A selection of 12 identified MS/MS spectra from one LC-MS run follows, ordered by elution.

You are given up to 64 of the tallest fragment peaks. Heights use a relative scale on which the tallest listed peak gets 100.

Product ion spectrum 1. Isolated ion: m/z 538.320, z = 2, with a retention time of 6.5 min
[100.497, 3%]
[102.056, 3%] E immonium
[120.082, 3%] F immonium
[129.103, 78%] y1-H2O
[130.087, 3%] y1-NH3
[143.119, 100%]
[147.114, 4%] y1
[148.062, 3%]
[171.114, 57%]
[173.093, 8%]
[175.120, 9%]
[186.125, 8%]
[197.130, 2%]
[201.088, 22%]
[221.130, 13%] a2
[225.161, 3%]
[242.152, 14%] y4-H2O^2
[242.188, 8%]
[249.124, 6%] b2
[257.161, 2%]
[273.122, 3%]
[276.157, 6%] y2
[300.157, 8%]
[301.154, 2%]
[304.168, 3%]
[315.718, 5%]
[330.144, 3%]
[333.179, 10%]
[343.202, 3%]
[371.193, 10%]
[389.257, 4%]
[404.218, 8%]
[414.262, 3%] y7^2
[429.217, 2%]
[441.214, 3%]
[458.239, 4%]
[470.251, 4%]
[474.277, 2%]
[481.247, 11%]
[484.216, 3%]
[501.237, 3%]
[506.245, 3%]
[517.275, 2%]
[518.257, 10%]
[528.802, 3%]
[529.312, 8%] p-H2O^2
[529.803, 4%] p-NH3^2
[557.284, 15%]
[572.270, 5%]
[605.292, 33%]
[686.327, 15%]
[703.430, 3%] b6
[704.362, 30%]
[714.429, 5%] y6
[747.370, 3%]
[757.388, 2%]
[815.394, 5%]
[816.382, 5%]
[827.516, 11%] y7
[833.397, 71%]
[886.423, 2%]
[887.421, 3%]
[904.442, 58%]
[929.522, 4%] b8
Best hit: TFLGRKPEK
Certainty: 90%
Modified residues: none
Molecular formula: C49H82N14O13
Calculated monoisotopic mass: 1074.6186 Da
Matched intensity: 22%
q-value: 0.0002
Probably co-isolated: AVAEVSNAGKE/2 at m/z 537.78, with y1 at 148.062, b2 at 171.114, y3 at 333.179, b4 at 371.193, y4 at 404.218, y5 at 518.257, y6 at 605.292, y7 at 704.362, y9 at 904.442

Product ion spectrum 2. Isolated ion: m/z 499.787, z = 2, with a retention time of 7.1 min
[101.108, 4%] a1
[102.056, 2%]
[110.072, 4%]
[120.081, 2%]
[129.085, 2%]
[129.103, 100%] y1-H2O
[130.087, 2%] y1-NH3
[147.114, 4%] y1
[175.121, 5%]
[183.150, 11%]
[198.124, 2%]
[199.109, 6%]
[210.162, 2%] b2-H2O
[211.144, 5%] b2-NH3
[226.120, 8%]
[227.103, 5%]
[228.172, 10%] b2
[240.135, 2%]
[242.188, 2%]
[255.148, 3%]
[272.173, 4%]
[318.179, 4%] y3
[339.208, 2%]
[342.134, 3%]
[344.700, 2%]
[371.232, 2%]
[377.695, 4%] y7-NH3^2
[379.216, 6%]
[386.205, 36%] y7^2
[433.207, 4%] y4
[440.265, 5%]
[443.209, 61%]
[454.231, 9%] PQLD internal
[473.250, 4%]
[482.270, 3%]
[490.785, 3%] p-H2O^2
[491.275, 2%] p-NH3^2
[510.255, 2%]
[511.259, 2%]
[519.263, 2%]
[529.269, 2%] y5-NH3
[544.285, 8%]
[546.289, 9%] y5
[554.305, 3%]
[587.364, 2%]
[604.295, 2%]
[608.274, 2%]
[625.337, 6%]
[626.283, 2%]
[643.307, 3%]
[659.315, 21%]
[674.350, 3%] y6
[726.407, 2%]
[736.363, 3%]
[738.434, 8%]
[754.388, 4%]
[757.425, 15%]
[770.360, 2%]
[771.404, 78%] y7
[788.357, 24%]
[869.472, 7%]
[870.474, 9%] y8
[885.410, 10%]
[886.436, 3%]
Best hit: KVPQLDGNK
Certainty: 99%
Modified residues: none
Molecular formula: C43H75N13O14
Calculated monoisotopic mass: 997.5556 Da
Matched intensity: 51%
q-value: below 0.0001
Probably co-isolated: LPEDASNPR/2 at m/z 499.75, with y1 at 175.121, y2 at 272.173, y4 at 473.250, y5 at 544.285, y6 at 659.315, y7 at 788.357, y8 at 885.410

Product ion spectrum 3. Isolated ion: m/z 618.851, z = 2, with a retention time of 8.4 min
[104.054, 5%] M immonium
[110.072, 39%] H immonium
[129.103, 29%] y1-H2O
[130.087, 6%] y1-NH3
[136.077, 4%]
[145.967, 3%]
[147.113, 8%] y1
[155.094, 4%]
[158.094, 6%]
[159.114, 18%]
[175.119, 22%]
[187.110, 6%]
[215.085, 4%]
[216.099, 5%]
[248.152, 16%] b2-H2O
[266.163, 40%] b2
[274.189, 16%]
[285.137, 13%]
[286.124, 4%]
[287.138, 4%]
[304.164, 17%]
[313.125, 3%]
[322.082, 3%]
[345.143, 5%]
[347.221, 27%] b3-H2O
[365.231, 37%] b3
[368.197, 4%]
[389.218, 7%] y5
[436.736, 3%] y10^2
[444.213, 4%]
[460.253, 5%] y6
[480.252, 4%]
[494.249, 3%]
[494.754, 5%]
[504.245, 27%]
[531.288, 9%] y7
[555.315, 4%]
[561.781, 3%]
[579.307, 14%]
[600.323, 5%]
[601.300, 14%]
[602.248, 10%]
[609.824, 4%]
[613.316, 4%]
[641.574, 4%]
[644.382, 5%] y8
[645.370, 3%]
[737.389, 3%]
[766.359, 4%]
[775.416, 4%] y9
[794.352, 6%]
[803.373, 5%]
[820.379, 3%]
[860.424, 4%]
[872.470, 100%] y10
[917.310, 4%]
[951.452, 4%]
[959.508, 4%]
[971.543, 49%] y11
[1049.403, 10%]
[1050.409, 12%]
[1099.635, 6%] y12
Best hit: HKVPMIAAGGGAK
Certainty: 99%
Modified residues: none
Molecular formula: C54H93N17O14S
Calculated monoisotopic mass: 1235.6809 Da
Matched intensity: 56%
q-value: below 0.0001

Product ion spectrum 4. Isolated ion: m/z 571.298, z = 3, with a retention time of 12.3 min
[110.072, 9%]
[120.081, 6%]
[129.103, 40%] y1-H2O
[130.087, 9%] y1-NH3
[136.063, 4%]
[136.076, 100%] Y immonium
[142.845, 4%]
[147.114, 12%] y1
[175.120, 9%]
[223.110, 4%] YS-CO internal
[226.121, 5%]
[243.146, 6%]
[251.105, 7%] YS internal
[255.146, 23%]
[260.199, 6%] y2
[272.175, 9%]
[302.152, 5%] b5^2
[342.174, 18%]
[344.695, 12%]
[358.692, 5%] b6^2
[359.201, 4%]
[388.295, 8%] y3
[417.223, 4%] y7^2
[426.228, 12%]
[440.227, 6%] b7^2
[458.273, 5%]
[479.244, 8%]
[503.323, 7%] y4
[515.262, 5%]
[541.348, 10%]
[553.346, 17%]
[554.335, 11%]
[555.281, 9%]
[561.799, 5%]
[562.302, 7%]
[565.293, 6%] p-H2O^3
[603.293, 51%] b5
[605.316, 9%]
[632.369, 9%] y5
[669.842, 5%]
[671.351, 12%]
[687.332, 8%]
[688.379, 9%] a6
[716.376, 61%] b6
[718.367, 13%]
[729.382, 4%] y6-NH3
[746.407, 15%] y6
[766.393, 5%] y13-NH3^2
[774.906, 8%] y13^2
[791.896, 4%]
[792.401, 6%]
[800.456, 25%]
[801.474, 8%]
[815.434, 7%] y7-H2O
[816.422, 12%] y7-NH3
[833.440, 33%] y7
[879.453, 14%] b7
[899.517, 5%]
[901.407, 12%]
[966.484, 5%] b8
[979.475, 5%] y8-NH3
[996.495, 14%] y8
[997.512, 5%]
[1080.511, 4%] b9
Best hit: YGRPEIYSNEDKIK
Certainty: 99%
Modified residues: none
Molecular formula: C76H118N20O25
Calculated monoisotopic mass: 1710.8577 Da
Matched intensity: 60%
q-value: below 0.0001

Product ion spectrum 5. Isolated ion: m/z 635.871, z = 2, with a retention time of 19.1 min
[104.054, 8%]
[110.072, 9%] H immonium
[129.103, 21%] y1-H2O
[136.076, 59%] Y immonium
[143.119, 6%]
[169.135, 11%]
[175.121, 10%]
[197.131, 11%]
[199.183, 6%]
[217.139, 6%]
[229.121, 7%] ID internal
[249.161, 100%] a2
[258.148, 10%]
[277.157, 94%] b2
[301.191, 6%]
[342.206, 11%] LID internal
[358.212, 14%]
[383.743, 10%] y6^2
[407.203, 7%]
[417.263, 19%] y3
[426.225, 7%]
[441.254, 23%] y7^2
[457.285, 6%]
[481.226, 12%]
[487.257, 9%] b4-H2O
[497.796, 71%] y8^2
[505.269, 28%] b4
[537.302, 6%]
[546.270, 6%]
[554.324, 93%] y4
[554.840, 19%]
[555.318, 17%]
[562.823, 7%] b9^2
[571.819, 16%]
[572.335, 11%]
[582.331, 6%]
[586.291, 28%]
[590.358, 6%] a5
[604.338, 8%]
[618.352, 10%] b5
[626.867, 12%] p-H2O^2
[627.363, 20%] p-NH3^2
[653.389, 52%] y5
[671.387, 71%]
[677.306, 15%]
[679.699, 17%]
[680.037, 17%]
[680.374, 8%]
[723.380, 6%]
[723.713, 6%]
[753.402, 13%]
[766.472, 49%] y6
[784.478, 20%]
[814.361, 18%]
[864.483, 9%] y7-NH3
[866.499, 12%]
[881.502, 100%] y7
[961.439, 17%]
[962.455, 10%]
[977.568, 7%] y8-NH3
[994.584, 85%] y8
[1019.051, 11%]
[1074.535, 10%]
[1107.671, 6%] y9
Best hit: YLIDLVHNRK
Certainty: 99%
Modified residues: none
Molecular formula: C58H95N17O15
Calculated monoisotopic mass: 1269.7194 Da
Matched intensity: 65%
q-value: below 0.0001

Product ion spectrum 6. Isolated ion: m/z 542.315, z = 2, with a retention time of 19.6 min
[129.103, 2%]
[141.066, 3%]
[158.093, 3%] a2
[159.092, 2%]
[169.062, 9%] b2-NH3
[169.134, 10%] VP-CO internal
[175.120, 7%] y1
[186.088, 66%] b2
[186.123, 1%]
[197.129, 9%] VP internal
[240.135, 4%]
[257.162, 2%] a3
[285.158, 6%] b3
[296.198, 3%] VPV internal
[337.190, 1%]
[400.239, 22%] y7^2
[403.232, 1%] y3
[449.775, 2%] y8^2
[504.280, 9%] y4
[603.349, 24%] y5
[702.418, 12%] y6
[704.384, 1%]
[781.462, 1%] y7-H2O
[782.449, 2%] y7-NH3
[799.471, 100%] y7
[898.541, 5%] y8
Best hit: ANVPVVTLDR
Certainty: 99%
Modified residues: none
Molecular formula: C47H82N14O15
Calculated monoisotopic mass: 1082.6084 Da
Matched intensity: 96%
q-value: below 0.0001

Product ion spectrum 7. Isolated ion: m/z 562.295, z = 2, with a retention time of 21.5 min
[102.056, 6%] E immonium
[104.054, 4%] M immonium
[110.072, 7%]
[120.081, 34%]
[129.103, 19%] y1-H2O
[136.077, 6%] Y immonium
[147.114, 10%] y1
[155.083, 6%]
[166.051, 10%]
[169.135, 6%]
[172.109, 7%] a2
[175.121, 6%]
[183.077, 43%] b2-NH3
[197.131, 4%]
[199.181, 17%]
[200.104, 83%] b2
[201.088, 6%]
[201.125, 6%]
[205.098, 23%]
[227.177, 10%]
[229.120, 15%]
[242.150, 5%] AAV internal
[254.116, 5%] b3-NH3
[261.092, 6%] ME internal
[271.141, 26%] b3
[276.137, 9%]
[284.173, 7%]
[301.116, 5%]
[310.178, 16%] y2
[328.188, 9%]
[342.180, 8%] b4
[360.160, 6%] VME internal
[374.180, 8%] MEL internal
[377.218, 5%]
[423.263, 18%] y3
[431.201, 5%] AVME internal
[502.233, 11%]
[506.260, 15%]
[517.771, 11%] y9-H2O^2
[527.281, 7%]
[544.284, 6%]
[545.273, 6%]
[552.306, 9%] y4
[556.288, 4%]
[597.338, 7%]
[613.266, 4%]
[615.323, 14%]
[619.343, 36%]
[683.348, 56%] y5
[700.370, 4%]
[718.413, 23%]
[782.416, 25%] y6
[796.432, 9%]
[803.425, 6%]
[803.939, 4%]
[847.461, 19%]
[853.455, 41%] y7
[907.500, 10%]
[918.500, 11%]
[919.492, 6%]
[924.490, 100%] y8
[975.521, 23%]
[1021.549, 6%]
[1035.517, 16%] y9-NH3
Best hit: AQAAVMELYK
Certainty: 99%
Modified residues: none
Molecular formula: C50H82N12O15S
Calculated monoisotopic mass: 1122.5743 Da
Matched intensity: 56%
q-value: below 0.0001
Probably co-isolated: FGAEVLETTR/2 at m/z 561.79, with y1 at 175.121, b2 at 205.098, b3 at 276.137, y3 at 377.218, y4 at 506.260, y5 at 619.343, y6 at 718.413, y7 at 847.461, y8 at 918.500, y9 at 975.521

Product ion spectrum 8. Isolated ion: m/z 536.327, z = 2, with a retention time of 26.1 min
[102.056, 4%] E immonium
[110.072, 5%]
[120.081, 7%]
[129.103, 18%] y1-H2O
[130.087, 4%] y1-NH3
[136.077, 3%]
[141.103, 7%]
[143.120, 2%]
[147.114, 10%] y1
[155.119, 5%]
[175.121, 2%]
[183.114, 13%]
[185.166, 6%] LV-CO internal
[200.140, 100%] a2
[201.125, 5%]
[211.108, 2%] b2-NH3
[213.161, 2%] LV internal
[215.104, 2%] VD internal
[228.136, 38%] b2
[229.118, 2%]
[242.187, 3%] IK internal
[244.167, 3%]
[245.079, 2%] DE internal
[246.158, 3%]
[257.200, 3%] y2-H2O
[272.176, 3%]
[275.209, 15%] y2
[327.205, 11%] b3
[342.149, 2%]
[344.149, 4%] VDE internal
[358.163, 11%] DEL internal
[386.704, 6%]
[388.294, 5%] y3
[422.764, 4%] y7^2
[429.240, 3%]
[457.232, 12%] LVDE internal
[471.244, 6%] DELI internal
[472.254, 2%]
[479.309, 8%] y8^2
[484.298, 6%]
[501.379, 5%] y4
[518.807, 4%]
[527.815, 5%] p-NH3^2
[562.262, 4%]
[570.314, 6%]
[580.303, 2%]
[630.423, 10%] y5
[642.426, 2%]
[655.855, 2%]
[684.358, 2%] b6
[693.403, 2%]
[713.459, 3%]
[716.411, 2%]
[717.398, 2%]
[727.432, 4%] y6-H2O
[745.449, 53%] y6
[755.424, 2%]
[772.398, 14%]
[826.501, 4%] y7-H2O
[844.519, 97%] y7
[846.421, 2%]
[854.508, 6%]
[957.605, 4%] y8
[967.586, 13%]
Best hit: NLVDELIKK
Certainty: 99%
Modified residues: none
Molecular formula: C48H86N12O15
Calculated monoisotopic mass: 1070.6336 Da
Matched intensity: 76%
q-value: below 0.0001

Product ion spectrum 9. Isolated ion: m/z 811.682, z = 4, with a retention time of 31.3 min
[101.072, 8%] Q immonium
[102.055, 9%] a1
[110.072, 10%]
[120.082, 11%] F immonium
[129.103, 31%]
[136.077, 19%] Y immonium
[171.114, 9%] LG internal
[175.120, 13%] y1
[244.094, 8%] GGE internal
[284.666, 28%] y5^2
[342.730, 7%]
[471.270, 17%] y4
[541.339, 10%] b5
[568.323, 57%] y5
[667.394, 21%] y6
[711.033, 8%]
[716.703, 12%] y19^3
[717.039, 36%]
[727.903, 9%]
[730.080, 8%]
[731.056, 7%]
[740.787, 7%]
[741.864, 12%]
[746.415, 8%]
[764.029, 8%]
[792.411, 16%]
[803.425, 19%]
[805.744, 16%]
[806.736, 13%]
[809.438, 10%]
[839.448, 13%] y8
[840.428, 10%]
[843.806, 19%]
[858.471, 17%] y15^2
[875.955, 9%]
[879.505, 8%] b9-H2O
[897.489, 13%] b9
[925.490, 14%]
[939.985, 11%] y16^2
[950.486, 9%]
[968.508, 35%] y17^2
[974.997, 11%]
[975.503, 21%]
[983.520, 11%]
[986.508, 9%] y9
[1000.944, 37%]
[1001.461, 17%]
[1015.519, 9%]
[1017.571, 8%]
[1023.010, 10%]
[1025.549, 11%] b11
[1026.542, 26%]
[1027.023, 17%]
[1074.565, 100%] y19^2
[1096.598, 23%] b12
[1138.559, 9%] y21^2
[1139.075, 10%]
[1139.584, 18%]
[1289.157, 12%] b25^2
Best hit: EGKLLLGGEAGAPDGYYVRPTIFGDVPPQAR
Certainty: 90%
Modified residues: none
Molecular formula: C147H227N39O44
Calculated monoisotopic mass: 3242.6724 Da
Matched intensity: 50%
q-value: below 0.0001

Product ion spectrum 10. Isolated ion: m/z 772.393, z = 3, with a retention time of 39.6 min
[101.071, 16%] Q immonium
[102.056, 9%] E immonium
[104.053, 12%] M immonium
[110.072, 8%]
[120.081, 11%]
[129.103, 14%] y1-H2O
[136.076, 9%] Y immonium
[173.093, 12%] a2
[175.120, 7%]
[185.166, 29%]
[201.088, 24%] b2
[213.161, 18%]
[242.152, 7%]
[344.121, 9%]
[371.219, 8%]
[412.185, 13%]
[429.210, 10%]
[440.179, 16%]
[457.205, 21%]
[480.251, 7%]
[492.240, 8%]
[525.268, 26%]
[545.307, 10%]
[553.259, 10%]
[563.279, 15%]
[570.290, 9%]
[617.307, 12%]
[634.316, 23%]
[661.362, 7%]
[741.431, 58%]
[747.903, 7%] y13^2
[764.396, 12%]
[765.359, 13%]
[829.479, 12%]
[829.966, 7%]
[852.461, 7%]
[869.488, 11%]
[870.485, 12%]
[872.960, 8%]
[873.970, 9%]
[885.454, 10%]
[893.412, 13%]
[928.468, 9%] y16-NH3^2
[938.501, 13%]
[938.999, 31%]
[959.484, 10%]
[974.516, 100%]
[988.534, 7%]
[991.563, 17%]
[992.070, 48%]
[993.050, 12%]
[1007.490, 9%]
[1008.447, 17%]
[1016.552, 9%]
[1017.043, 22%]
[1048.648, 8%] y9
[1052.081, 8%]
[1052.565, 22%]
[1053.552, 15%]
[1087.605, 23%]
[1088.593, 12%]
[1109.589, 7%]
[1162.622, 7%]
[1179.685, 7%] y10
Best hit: AEIEQSYGEEMAEYLALLKK
Certainty: 90%
Modified residues: none
Molecular formula: C103H163N23O35S
Calculated monoisotopic mass: 2314.1403 Da
Matched intensity: 13%
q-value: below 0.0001
Probably co-isolated: IVVAYDKTGKPITTHDLEVDGAMAAWMR/4 at m/z 772.90, with y1 at 175.120, b2 at 213.161, y3 at 492.240, y4 at 563.279, y5 at 634.316, b6 at 661.362, y6 at 765.359, y9 at 1008.447

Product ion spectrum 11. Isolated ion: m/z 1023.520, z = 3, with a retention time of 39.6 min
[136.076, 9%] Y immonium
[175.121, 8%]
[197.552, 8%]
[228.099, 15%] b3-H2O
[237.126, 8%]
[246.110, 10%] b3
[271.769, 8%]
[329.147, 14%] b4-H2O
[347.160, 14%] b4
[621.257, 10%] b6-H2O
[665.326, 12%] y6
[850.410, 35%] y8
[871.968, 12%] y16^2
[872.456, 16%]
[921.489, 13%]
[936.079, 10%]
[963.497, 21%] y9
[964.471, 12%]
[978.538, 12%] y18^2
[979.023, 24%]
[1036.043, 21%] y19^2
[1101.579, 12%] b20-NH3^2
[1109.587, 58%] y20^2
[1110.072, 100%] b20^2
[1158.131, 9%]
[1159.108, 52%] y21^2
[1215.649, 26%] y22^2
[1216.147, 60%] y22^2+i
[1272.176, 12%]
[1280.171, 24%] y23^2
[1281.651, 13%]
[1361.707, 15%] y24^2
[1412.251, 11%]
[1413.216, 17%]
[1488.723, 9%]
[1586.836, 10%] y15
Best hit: SSATYELVFDNVRVPAENLLGQEGQGFK
Certainty: 90%
Modified residues: none
Molecular formula: C136H210N36O45
Calculated monoisotopic mass: 3067.5251 Da
Matched intensity: 75%
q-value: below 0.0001

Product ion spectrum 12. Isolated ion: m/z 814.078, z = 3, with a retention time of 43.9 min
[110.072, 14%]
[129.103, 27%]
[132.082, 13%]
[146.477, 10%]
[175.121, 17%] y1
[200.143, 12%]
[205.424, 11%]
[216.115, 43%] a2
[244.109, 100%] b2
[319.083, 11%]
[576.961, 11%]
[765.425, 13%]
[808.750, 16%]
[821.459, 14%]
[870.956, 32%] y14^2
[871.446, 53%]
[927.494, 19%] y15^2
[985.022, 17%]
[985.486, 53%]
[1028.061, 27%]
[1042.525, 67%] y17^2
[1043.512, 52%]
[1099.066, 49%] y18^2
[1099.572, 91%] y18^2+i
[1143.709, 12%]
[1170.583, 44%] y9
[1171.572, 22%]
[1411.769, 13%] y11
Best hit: GWIDDIDVDKIGKFEEEYLR
Certainty: 90%
Modified residues: none
Molecular formula: C111H166N26O36
Calculated monoisotopic mass: 2439.1958 Da
Matched intensity: 55%
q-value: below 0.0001

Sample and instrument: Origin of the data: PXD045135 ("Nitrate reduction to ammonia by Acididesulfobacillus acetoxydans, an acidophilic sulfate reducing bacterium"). Organism: Acididesulfobacillus acetoxydans. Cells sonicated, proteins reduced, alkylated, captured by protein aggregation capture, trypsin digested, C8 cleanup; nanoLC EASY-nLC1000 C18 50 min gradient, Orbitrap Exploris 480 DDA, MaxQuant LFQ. Recorded for this sample: strain: DSM 29876; material: cells; medium: anoxic basal medium with glycerol and yeast extract; time: mid-exponential phase; treatment: nitrate as electron acceptor (20 mM nitrate). The protease used was trypsin. Peptides were fragmented with HCD and the spectra were recorded on Orbitrap Exploris 480.